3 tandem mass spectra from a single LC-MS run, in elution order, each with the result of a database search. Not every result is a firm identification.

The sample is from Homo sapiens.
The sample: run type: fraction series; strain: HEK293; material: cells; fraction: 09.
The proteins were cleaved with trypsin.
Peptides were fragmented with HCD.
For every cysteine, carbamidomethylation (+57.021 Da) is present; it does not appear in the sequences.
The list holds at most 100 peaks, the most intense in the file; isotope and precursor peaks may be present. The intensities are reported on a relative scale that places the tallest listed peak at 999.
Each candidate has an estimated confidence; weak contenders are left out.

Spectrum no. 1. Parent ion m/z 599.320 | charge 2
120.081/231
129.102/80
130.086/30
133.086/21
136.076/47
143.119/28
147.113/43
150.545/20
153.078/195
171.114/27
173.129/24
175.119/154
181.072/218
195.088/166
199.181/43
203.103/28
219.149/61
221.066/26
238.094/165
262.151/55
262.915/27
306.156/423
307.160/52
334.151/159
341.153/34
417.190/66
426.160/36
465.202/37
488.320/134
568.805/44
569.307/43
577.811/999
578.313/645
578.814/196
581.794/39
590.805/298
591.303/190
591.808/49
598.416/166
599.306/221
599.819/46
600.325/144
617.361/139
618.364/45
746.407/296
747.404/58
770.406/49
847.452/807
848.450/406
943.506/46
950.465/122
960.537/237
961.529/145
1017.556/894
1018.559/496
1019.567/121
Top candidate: [+43.0058]-HGLTEELLSR
Probability: 0.90
Also possible: none in contention
Monoisotopic mass: 1196.6150 Da; Bonds covered: 8 of 9
Marked peaks: int GL-CO 143.119; a1+ 153.078; int GL 171.114; y1+ 175.119; b1+ 181.072; b2+ 238.094; y2+ 262.151; y4+ 488.320; precursor-NH3++ 590.805; precursor-NH3++ isotope 591.303; precursor-NH3++ 2nd isotope 591.808; y5+ 617.361; y5+ isotope 618.364; y6+ 746.407; y6+ isotope 747.404; y7+ 847.452; y7+ isotope 848.450; y8-NH3+ 943.506; y8+ 960.537; y9+ 1017.556; y9+ isotope 1018.559; y9+ 2nd isotope 1019.567

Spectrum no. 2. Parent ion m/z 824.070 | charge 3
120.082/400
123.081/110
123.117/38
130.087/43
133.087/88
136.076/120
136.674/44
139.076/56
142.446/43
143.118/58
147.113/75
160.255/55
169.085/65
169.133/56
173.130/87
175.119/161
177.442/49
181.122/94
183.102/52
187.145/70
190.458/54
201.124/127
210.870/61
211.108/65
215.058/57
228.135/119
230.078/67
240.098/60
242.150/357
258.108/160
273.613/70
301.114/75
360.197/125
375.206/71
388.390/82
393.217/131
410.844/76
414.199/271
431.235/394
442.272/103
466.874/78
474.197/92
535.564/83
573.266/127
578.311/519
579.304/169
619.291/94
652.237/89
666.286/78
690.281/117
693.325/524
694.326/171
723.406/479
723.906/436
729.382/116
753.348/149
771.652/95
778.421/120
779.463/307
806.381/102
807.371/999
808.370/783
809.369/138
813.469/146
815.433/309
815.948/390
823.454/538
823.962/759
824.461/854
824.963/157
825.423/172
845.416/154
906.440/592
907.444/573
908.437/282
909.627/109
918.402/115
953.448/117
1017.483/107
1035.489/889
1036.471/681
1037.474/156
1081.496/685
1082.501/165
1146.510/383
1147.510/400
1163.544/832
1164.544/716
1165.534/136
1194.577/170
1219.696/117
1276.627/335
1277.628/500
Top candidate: FSQQ[+0.9840]QSFVQILQEVNDFAGQR
Probability: 0.30
Also possible: FSQQQSFVQ[+0.9840]ILQEVNDFAGQR, 0.25; FSQ[+0.9840]QQSFVQILQEVNDFAGQR, 0.20; FSQQQ[+0.9840]SFVQILQEVNDFAGQR, 0.20
Marked peaks under the best match: imm(F) 120.082; y1+ 175.119; int VQ 228.135; int ND 230.078; int QI 242.150; int QQ[+0.9840] 258.108; y3+ 360.197; y4+ 431.235; b4-H2O+ 474.197; y10-H2O++ 573.266; y5+ 578.311; b6-NH3+ 690.281; y6+ 693.325; y6+ isotope 694.326; y7+ 807.371; y7+ isotope 808.370; y7+ 2nd isotope 809.369; y8+ 906.440; y8+ isotope 907.444; b8+ 953.448; y9-H2O+ 1017.483; y9+ 1035.489; b9+ 1081.496; b9+ isotope 1082.501; y10-NH3+ 1146.510; y10-NH3+ isotope 1147.510; y10+ 1163.544; y10+ isotope 1164.544; b10+ 1194.577; y11+ 1276.627; y11+ isotope 1277.628

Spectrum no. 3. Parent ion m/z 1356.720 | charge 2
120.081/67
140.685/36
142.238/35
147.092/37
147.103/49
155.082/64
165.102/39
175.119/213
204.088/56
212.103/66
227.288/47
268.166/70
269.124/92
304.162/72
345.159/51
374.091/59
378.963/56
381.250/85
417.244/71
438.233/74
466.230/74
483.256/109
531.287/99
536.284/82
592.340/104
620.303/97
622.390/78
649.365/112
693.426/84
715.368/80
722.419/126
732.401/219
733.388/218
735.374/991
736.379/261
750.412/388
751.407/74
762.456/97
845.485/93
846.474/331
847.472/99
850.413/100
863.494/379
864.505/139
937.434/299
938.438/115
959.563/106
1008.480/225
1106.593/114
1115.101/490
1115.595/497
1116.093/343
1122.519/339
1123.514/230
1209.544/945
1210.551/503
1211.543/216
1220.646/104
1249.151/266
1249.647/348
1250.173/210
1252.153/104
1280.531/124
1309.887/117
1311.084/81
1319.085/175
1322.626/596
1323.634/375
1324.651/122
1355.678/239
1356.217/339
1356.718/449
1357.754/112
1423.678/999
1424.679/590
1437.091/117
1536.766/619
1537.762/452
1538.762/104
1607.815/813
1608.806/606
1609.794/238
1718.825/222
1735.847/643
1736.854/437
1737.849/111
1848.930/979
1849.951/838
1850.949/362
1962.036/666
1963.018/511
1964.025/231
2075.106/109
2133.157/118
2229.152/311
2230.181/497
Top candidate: TLGPNPGLILQALTLSNASDGFNLER at M+1
Probability: 0.90
Also possible: none in contention
Monoisotopic mass: 2710.4290 Da; Bonds covered: 21 of 25
Marked peaks: imm(F) 120.081; int GP 155.082; y1+ 175.119; int PN 212.103; int LGP 268.166; int GPN 269.124; y2+ 304.162; int PGLI 381.250; y3+ 417.244; b5-NH3+ 466.230; b5+ 483.256; y4+ 531.287; int PNPGLI 592.340; b7-NH3+ 620.303; int PGLILQ 622.390; a8+ 722.419; b8-H2O+ 732.401; b8-NH3+ 733.388; y6+ 735.374; y6+ isotope 736.379; b8+ 750.412; b9-H2O+ 845.485; b9-NH3+ 846.474; b9-NH3+ isotope 847.472; y7+ 850.413; b9+ 863.494; b9+ isotope 864.505; y8+ 937.434; y8+ isotope 938.438; b10-NH3+ 959.563; y9+ 1008.480; y21-NH3++ 1106.593; y21++ 1115.101; y21++ isotope 1115.595; y21++ 2nd isotope 1116.093; y10+ 1122.519; y10+ isotope 1123.514; y11+ 1209.544; y11+ isotope 1210.551; y11+ 2nd isotope 1211.543; y23++ 1220.646; y24++ 1249.151; y24++ isotope 1249.647; y12+ 1322.626; y12+ isotope 1323.634; precursor++ 1356.217; precursor++ isotope 1356.718; y13+ 1423.678; y13+ isotope 1424.679; y14+ 1536.766; y14+ isotope 1537.762; y14+ 2nd isotope 1538.762; y15+ 1607.815; y15+ isotope 1608.806; y16-NH3+ 1718.825; y16+ 1735.847; y16+ isotope 1736.854; y16+ 2nd isotope 1737.849; y17+ 1848.930; y18+ 1962.036; y19+ 2075.106; y21+ 2229.152